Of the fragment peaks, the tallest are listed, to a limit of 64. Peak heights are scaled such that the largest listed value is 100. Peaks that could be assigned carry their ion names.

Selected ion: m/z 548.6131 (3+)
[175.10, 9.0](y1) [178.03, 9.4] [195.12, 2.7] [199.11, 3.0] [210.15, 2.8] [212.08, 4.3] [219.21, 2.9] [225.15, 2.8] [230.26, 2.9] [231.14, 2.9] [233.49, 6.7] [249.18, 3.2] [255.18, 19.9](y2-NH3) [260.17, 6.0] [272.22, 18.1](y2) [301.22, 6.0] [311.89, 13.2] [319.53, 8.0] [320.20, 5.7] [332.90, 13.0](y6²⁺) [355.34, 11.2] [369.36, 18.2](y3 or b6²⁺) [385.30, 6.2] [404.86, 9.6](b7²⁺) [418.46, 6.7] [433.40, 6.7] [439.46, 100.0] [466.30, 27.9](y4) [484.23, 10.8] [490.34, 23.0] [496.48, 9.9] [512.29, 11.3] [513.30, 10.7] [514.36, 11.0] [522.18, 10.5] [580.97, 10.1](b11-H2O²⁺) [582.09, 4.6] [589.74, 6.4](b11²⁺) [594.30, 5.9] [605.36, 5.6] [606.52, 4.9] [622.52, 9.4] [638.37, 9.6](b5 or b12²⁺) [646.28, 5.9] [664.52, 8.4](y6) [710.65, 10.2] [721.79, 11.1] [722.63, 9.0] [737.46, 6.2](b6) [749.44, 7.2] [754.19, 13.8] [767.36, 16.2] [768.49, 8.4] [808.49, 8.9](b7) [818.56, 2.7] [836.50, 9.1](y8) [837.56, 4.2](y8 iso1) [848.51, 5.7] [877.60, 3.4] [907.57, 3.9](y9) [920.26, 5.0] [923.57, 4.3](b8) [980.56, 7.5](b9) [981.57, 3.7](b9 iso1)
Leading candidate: RHSEQVAN[Deamidated]GPTPPPR
Assignment confidence: firm, 98%
Other contenders: nothing close
Chemical formula: C69H110N24O23 | Monoisotopic mass: 1642.8176 Da | Mass error: -0.1 ppm | Cleavages seen: 7 of 14 | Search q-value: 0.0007 | Protein match: Protein FAM83G (FAM83G, A6ND36) | Neutral mass: 1642.817 Da | Residues whose order the peaks leave open: R1-V6, P10-T11

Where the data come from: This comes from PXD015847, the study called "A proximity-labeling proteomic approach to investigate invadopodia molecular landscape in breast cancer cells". This sample is of Homo sapiens origin. Experimental condition: strain: MDA-MB-231; material: cells; extract: avidin pulldown of biotinylated proteins. Protein digestion was performed with trypsin. These spectra were measured on LTQ Orbitrap Velos. Fragments were measured at unit resolution, so match them within 0.5 m/z.